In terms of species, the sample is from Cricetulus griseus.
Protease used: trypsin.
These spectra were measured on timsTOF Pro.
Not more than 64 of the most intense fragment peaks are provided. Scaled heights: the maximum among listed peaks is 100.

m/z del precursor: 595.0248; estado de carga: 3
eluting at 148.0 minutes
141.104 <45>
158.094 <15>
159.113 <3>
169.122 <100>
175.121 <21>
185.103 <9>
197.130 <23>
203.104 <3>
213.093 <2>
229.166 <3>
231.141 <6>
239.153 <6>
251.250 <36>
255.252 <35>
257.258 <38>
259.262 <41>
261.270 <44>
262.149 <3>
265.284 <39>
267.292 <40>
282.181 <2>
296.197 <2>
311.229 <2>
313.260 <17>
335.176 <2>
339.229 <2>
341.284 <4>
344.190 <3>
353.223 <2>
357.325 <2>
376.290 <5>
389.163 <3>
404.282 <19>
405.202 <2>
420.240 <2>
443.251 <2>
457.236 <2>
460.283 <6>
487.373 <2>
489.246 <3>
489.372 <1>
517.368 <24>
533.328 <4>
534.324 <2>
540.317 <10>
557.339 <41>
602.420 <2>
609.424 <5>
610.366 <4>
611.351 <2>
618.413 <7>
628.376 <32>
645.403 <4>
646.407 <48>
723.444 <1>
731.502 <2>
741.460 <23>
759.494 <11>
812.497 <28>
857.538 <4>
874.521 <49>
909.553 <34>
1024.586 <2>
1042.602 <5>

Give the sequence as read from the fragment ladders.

Precursor m/z = 595.0248, charge = 3+, neutral mass = 1782.053 Da.

In the y series, reading runs from the C-terminus and begins at water plus a proton (19.018):
y1 175.121: +156.103 = R
y2 262.149: +87.028 = S
y4 460.283: +198.134 = tentatively V + V
y5 557.339: +97.056 = P
y6 628.376: +71.037 = A
y7 741.460: +113.084 = L/I
y8 812.497: +71.037 = A
y9 909.553: +97.056 = P
y10 1024.586: +115.033 = D
Step from the last y ion to MH+: 758.47 = residues not identified by this step

b series, reading in from the N-terminus, initial value a proton (1.007):
b1 404.282: +403.275 = V with the terminal +304.21
b2 517.368: +113.086 = L/I
b3 646.407: +129.039 = E
b4 759.494: +113.087 = L/I
b5 874.521: +115.027 = D
b7 1042.602: +168.081 = a gap that could be A + P

So far the sequence reads [+304.2071]-VLELDPALAP[198.134]SR, with masses in place of the unread parts. L = Leu or Ile.

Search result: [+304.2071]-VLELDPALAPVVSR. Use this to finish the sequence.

198.134 = VV (calculated 198.137)
Calculated mass 1782.058 Da; observed 1782.053 Da.

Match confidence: 0.99
Peak labels:
175.12: y1
262.15: y2
460.28: y4
557.34: y5
628.38: y6
741.46: y7
812.50: y8
909.55: y9
1024.59: y10
404.28: b1
517.37: b2
646.41: b3
759.49: b4
874.52: b5
1042.60: b7
158.09: y1-NH3
344.19: y3-NH3
540.32: y5-NH3
610.37: y6-H2O
611.35: y6-NH3
723.44: y7-H2O
376.29: a1
489.37: a2
618.41: a3
731.50: a4
197.13: internal PV
282.18: internal PAL
296.20: internal PVV